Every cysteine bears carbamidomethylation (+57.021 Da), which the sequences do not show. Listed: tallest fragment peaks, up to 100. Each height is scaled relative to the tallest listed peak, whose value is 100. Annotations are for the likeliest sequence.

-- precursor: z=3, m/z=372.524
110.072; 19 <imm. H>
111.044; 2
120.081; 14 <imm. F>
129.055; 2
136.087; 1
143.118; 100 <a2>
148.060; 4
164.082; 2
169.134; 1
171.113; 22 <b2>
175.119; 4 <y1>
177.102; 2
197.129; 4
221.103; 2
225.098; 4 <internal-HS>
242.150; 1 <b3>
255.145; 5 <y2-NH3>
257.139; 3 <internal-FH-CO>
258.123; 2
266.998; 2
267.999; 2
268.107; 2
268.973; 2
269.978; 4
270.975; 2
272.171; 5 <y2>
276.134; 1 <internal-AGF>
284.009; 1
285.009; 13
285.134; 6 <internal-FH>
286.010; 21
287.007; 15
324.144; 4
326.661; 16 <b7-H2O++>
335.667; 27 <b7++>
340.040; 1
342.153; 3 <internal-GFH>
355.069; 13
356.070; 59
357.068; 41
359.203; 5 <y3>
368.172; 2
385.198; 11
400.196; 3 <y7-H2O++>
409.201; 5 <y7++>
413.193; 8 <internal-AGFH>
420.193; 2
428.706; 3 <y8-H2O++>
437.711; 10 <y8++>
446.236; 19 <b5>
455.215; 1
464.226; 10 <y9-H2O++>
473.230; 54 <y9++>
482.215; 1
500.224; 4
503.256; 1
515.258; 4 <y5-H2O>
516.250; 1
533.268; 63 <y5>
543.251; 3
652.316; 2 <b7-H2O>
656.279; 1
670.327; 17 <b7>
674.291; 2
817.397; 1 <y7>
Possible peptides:
1) GLAGFHSSSPR, probability 99%
Modified residues: none | Matched intensity: 65% | Taxon: Homo sapiens | Order not shown by the fragments: G1-L2

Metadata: The biological material was derived from Homo sapiens. MS2 fragmentation method: HCD.